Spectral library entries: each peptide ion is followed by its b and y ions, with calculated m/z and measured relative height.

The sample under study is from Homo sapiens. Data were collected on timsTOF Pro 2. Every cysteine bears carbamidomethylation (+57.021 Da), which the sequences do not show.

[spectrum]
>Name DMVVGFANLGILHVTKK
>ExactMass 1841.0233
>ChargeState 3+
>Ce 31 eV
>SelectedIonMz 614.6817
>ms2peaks
1008.656(0.66)[y9] 895.572(0.45)[y8] 838.551(0.15)[y7] 798.485(0.56)[y15²⁺] 748.951(0.49)[y14²⁺] 725.467(0.50)[y6] 699.417(1.00)[y13²⁺] 670.906(0.59)[y12²⁺] 612.383(0.40)[y5] 561.853(0.72)[y10²⁺]
475.324(0.35)[y4] 445.212(0.31)[b4] 346.143(0.14)[b3] 275.208(0.44)[y2]

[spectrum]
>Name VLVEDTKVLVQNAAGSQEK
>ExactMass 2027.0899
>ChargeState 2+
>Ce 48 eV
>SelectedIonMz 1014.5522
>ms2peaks
1587.834(0.29)[y15] 1243.664(0.30)[y12] 1224.720(0.58)[b11] 1144.596(0.69)[y11] 1096.661(0.60)[b10] 1031.512(0.46)[y10] 997.593(0.10)[b9] 932.443(0.44)[y9] 884.509(0.30)[b8] 804.385(0.37)[y8]
785.440(0.37)[b7] 690.342(0.39)[y7] 619.305(0.66)[y6] 556.298(0.53)[b5] 548.267(1.00)[y5] 491.246(0.79)[y4]

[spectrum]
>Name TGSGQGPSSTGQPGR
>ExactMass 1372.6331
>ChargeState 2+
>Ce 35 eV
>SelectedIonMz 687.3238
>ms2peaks
1215.571(0.27)[y13] 1199.529(0.29)[b14] 1128.539(0.46)[y12] 1071.518(0.68)[y11] 1045.454(0.34)[b12] 943.459(0.92)[y10] 917.396(0.35)[b11] 886.438(0.39)[y9] 860.374(0.18)[b10] 789.385(0.36)[y8]
702.353(0.45)[y7] 672.295(0.56)[b8] 615.321(0.07)[y6] 514.273(0.46)[y5] 488.210(0.32)[b6] 457.252(1.00)[y4] 431.188(0.83)[b5] 329.193(0.52)[y3]

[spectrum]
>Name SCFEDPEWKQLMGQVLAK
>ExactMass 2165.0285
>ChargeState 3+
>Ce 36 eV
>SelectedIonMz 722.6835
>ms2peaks
1307.536(0.32)[b10] 1301.740(0.19)[y11] 1115.661(0.34)[y10] 987.566(0.60)[y9] 959.990(0.66)[y16²⁺] 918.408(0.16)[b15²⁺] 886.456(0.82)[y15²⁺] 868.874(0.39)[b14²⁺] 865.303(0.40)[b7] 859.507(0.27)[y8]
821.935(0.55)[y14²⁺] 776.334(0.07)[b12²⁺] 764.421(0.57)[y13²⁺] 746.423(1.00)[y7] 736.261(0.37)[b6] 715.895(0.57)[y12²⁺] 710.814(0.53)[b11²⁺] 654.272(0.65)[b10²⁺] 651.374(0.16)[y11²⁺] 639.208(0.31)[b5]
615.382(0.29)[y6] 558.361(0.07)[y5] 558.334(0.81)[y10²⁺] 524.181(0.48)[b4] 430.302(0.47)[y4] 430.257(0.51)[y8²⁺] 395.138(0.57)[b3] 331.234(0.54)[y3] 248.070(0.54)[b2]

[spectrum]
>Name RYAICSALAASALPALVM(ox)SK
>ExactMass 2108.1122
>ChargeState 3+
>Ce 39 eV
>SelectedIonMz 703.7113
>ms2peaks
1103.613(0.39)[y11] 1077.551(0.22)[b10] 1006.514(0.46)[b9] 935.477(0.52)[b8] 874.507(0.26)[y8] 822.393(0.21)[b7] 761.423(0.41)[y7] 664.370(0.40)[y6] 593.333(1.00)[y5] 504.293(0.40)[b4]
503.761(0.51)[b9²⁺] 480.249(0.25)[y4] 468.242(0.71)[b8²⁺]

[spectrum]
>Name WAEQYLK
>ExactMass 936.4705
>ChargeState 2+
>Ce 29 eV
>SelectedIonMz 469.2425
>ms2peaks
751.398(1.00)[y6] 680.361(0.61)[y5] 551.319(0.71)[y4] 515.225(0.41)[b4] 423.260(0.88)[y3] 387.166(0.47)[b3] 260.197(0.45)[y2]

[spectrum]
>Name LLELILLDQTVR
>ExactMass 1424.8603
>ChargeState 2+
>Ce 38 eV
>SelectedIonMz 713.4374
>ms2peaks
1199.699(0.75)[y10] 957.573(0.85)[y8] 844.489(0.99)[y7] 731.405(0.69)[y6] 695.470(0.38)[b6] 618.321(0.83)[y5] 582.386(0.59)[b5] 469.302(0.14)[b4] 375.235(0.40)[y3] 356.218(1.00)[b3]

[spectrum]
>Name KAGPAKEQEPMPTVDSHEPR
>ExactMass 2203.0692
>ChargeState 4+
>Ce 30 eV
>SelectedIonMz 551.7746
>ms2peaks
1167.583(0.10)[b11] 1038.494(0.30)[y19²⁺] 1037.501(0.45)[y9] 940.448(0.44)[y8] 939.489(0.28)[b9] 925.939(0.23)[y16²⁺] 890.420(0.34)[y15²⁺] 839.401(0.28)[y7] 740.332(0.53)[y6] 683.345(0.39)[b13²⁺]
633.301(0.46)[y11²⁺] 625.305(0.36)[y5] 584.774(0.36)[y10²⁺] 584.295(0.41)[b11²⁺] 553.346(0.30)[b6] 538.273(0.27)[y4] 519.254(1.00)[y9²⁺] 470.248(0.54)[b9²⁺] 425.251(0.29)[b5] 401.214(0.19)[y3]
313.156(0.41)[y5²⁺] 272.172(0.39)[y2]

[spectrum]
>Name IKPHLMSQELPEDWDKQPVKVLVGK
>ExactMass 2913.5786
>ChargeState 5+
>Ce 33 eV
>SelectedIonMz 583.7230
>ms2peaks
1511.858(0.32)[y13] 1396.831(0.04)[y12] 1210.752(0.08)[y11] 1177.640(0.42)[b10] 1136.575(0.41)[b19²⁺] 1095.725(0.04)[y10] 1064.556(0.47)[b9] 990.544(0.28)[y17²⁺] 974.485(0.17)[b16²⁺] 967.630(0.25)[y9]
935.513(0.16)[b8] 926.022(0.40)[y16²⁺] 869.480(0.95)[y15²⁺] 839.571(1.00)[y8] 820.954(0.27)[y14²⁺] 807.455(0.26)[b7] 759.885(0.73)[b13²⁺] 756.433(0.30)[y13²⁺] 742.519(0.24)[y7] 720.423(0.21)[b6]
698.919(0.35)[y12²⁺] 643.450(0.32)[y6] 637.850(0.41)[b11²⁺] 605.880(0.35)[y11²⁺] 589.382(0.25)[b5] 589.324(0.42)[b10²⁺] 548.366(0.26)[y10²⁺] 532.781(0.50)[b9²⁺] 515.355(0.21)[y5] 484.319(0.13)[y9²⁺]
476.298(0.45)[b4] 468.260(0.56)[b8²⁺] 420.289(0.38)[y8²⁺] 416.287(0.31)[y4] 303.203(0.32)[y3] 295.195(0.37)[b5²⁺] 242.186(0.27)[b2]

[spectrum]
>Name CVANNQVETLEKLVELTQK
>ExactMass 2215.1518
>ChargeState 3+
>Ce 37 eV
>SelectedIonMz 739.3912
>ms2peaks
1529.879(0.27)[y13] 1301.767(0.33)[y11] 1258.573(0.17)[b11] 1129.531(0.58)[b10] 1087.636(0.23)[y9] 1016.447(0.38)[b9] 979.034(1.00)[y17²⁺] 971.501(0.47)[b17²⁺] 958.593(0.33)[y8] 943.515(0.58)[y16²⁺]
920.977(0.37)[b16²⁺] 886.494(0.38)[y15²⁺] 830.498(0.30)[y7] 829.472(0.84)[y14²⁺] 786.356(0.25)[b7] 765.443(0.34)[y13²⁺] 717.414(0.32)[y6] 715.909(0.84)[y12²⁺] 687.288(0.16)[b6] 651.387(0.47)[y11²⁺]
618.346(0.83)[y5] 600.864(0.64)[y10²⁺] 559.229(0.49)[b5] 489.303(0.37)[y4] 331.143(0.69)[b3]

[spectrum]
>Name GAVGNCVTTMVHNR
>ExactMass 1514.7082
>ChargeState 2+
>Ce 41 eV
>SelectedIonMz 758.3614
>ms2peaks
1288.589(0.44)[y11] 1231.567(0.44)[y10] 1117.524(0.43)[y9] 957.493(0.24)[y8] 860.393(0.35)[b9] 858.425(0.38)[y7] 759.345(1.00)[b8] 757.377(0.35)[y6] 656.330(0.47)[y5] 525.289(0.58)[y4]
426.221(0.47)[y3] 399.199(0.31)[b5]

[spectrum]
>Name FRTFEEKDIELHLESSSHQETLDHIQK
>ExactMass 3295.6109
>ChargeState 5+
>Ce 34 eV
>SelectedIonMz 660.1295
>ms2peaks
1408.711(0.43)[b11] 1111.574(0.23)[y9] 1093.529(0.95)[b18²⁺] 1066.024(0.39)[y18²⁺] 1053.500(0.15)[b8] 1001.503(0.45)[y17²⁺] 983.516(0.39)[y8] 981.484(0.26)[b16²⁺] 944.961(1.00)[y16²⁺] 938.473(0.27)[b7]
876.432(0.90)[y15²⁺] 854.473(0.60)[y7] 829.930(0.63)[b13²⁺] 819.890(0.57)[y14²⁺] 810.378(0.43)[b6] 773.388(0.54)[b12²⁺] 755.368(0.44)[y13²⁺] 753.425(0.41)[y6] 704.859(0.53)[b11²⁺] 681.336(0.28)[b5]
648.317(0.23)[b10²⁺] 640.341(0.47)[y5] 624.820(0.58)[y10²⁺] 552.293(0.08)[b4] 527.254(0.55)[b8²⁺] 525.314(0.62)[y4] 469.740(0.61)[b7²⁺] 275.171(0.48)[y2]

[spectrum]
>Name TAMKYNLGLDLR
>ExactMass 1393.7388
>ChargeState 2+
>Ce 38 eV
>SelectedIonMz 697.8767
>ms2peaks
1222.661(0.28)[y10] 1107.550(0.36)[b10] 1091.621(0.38)[y9] 992.523(0.29)[b9] 963.526(0.76)[y8] 879.439(0.25)[b8] 822.418(0.11)[b7] 800.462(1.00)[y7] 709.334(0.26)[b6] 686.420(0.29)[y6]
595.291(0.30)[b5] 573.336(0.57)[y5] 516.314(0.46)[y4] 432.228(0.51)[b4] 403.230(0.55)[y3] 304.133(0.59)[b3] 288.203(0.59)[y2]

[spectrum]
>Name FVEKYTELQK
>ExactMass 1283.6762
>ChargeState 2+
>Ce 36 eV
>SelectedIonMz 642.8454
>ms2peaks
1138.578(0.46)[b9] 1137.615(0.39)[y9] 1038.547(0.39)[y8] 1010.519(0.29)[b8] 909.504(0.43)[y7] 897.435(0.31)[b7] 781.409(1.00)[y6] 768.393(0.15)[b6] 667.345(0.43)[b5] 618.346(0.44)[y5]
517.298(0.61)[y4] 388.255(0.59)[y3] 376.187(0.57)[b3] 275.171(0.07)[y2]